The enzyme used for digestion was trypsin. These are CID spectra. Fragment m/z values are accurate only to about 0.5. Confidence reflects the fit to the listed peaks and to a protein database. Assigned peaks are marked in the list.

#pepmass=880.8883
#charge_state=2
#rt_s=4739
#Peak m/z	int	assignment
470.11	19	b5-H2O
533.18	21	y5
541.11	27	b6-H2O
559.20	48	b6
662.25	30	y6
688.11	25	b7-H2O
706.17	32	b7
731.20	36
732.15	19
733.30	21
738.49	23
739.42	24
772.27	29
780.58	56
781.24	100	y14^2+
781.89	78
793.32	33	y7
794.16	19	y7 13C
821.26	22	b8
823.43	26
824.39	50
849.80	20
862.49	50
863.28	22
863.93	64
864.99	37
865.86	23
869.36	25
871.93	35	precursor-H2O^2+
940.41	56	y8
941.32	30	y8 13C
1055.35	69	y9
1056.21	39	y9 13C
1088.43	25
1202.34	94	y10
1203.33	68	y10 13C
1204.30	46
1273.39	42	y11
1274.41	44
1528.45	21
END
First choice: AETDAAFDFMEDALSK 0.99
Molecular formula: C76H113N17O29S
Precursor mass error: +0.5 ppm
Bond coverage: 8 of 15
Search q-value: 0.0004
Residues whose order the peaks leave open: A1-E2, T3-A5, D12-K16